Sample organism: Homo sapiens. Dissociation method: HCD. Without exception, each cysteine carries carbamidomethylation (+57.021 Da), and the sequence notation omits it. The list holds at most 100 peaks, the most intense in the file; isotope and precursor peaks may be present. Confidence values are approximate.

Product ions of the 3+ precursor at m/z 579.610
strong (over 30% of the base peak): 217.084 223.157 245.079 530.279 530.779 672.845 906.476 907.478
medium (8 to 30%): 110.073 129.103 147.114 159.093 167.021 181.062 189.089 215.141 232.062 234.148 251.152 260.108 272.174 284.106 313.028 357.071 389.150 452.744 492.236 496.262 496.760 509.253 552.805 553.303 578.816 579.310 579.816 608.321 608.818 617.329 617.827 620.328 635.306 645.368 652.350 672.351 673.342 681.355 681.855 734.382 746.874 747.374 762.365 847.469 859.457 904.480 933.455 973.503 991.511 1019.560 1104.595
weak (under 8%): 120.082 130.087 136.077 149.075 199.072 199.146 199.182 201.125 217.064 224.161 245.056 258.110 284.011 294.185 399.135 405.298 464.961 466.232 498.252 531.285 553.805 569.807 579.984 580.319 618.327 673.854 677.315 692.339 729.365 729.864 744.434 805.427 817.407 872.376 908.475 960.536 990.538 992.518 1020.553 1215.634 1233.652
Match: DEMQELSGNIKEESK (99%)
Calculated monoisotopic mass: 1735.7934 Da; Protein match: Coiled-coil domain-containing protein 102B (CCDC102B, Q68D86); Protein positions: 322-336; Taxon: Homo sapiens; Measured neutral mass: 1735.808 Da; Order taken from the database: D1-E2, N9-I10
Marked peaks: 217.084 [a2+], 245.079 [b2+], 672.845 [y12-NH3++], 496.262 [y9++], 673.342 [y12-NH3++ isotope], 129.103 [y1-H2O+], 991.511 [y9+], 552.805 [y10++], 746.874 [y13++], 672.351 [y12-H2O++], 617.329 [y11++], 617.827 [y11++ isotope], 608.321 [y11-H2O++], 747.374 [y13++ isotope], 234.148 [y2+], 608.818 [y11-H2O++ isotope], 452.744 [y8++], 147.114 [y1+], 681.855 [y12++ isotope], 1104.595 [y10+], 389.150 [int EMQ], 681.355 [y12++], 620.328 [y5+], 847.469 [y7+], 973.503 [y9-H2O+], 553.303 [y10++ isotope], 904.480 [y8+], 492.236 [y4+], 496.760 [y9++ isotope], 1233.652 [y11+], 130.087 [y1-NH3+], 992.518 [y9+ isotope], 618.327 [y11++ 2nd isotope], 1215.634 [y11-H2O+], 498.252 [y13+++], 553.805 [y10++ 2nd isotope]